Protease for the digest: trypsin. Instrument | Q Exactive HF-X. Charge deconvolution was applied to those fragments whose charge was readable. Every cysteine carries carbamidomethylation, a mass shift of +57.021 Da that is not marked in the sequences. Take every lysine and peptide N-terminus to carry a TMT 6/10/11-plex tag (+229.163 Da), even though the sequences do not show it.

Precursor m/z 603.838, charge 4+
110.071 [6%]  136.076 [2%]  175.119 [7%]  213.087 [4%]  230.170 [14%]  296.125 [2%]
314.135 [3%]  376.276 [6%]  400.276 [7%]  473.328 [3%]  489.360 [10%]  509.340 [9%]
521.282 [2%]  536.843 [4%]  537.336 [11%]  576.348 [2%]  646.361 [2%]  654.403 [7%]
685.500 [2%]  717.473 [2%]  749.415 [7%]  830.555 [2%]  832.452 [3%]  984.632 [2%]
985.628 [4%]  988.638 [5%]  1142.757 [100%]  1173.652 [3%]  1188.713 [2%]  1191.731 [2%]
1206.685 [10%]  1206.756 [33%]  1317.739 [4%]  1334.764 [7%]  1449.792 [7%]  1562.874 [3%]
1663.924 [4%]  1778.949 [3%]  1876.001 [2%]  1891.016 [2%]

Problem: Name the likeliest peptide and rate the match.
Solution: LGHPDTLN(deam)QGEFKELVR, 0.98

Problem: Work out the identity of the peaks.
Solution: 110.071 = H immonium | 175.119 = y1 | 230.170 = tag ion | 296.125 = int(PDT-H2O) | 314.135 = int(PDT) | 400.276 = b2 | 509.340 = a3 | 537.336 = b3 | 749.415 = b5 | 1317.739 = y9-NH3 | 1334.764 = y9 | 1449.792 = y10 | 1562.874 = y11 | 1663.924 = y12 | 1778.949 = y13 | 1876.001 = y14

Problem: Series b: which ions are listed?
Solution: b2, b3 and b5.

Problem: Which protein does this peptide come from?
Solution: Protein S100-A9 (S100A9, P06702), residues 26 to 42.

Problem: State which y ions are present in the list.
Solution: y1, y9, y10, y11, y12, y13 and y14.